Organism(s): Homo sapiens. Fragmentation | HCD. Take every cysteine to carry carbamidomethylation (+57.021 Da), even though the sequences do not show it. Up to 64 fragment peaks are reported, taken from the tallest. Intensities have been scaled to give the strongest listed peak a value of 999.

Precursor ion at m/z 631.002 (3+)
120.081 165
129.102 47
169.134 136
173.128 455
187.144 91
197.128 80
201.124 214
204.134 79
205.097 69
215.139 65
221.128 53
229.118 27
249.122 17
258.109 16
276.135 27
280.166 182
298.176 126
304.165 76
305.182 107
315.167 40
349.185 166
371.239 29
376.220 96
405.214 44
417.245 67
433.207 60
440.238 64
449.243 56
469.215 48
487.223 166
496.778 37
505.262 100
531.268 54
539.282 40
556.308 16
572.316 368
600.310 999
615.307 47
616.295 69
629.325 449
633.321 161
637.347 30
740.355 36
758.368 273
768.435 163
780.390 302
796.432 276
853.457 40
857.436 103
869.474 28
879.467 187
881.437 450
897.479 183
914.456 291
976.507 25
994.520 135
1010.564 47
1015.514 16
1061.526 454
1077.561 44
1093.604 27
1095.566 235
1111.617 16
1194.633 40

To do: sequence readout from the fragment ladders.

The precursor ion (m/z 631.002, charge 3+) has a neutral mass of 1889.984 Da.

y series, C-terminal residue first, counted from water plus a proton (19.018):
y2 204.134: +185.116 = a gap that may be G + K (this step gives no order)
y3 305.182: +101.048 = T
y4 376.220: +71.038 = A
y5 505.262: +129.042 = E
y6 633.321: +128.059 = Q
y7 780.390: +147.069 = F
y8 881.437: +101.047 = T
y9 994.520: +113.083 = L/I
y10 1095.566: +101.046 = T
y11 1194.633: +99.067 = V
Spacing between the final y ion and MH+: 696.36 = a gap, not read here

b ladder, starting at 1.007 for a proton, read from the N-terminus:
b 487.223: +486.216 = a gap, not read here
b 600.310: +113.087 = L/I
b 796.432: +196.122 = a gap that may be P + V (this step gives no order)
b 897.479: +101.047 = T
b 1010.564: +113.085 = L/I
b 1111.617: +101.053 = T

Across the two ladders, b 600.310 to the complement of y 1194.633: 97.06 = P

Reading, N- to C-terminus: <gap 486.216>LPVTLTFQEAT<gap 185.116> (unresolved stretches are given as masses). L stands for leucine or isoleucine, which have the same mass.

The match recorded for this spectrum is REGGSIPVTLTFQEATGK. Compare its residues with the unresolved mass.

REGGS accounts for the 486.216 gap (calc. 486.219).
GK accounts for the 185.116 gap (calc. 185.116).
Total: 1889.985 Da calculated, 1889.984 Da from the precursor.

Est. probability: 0.99
Fragment matches: 600.310 is b6; 173.128 is internal SI-CO; 881.437 is y8; 572.316 is a6; 780.390 is y7; 796.432 is b8; 1095.566 is y10; 201.124 is internal SI; 879.467 is b9-H2O; 897.479 is b9; 280.166 is internal SIP-H2O; 349.185 is b7²⁺; 487.223 is b5; 120.081 is imm F; 768.435 is a8; 633.321 is y6; 169.134 is internal PV-CO; 994.520 is y9; 298.176 is internal SIP; 305.182 is y3; 505.262 is y5; 376.220 is y4; 187.144 is internal TL-CO; 197.128 is internal PV; 204.134 is y2; 616.295 is y6-NH3; 215.139 is internal TL; 440.238 is b9-H2O²⁺; 449.243 is b9²⁺; 221.128 is internal TF-CO; 469.215 is b5-H2O; 129.102 is y1-H2O; 1010.564 is b10; 615.307 is y6-H2O; 1077.561 is y10-H2O; 315.167 is internal GGSI; 1194.633 is y11; 539.282 is y10-H2O²⁺; 496.778 is b10-H2O²⁺; 637.347 is y12-H2O²⁺; 276.135 is internal FQ; 1093.604 is b11-H2O; 976.507 is y9-H2O; 249.122 is internal TF; 1111.617 is b11; 556.308 is b11²⁺; 258.109 is internal QE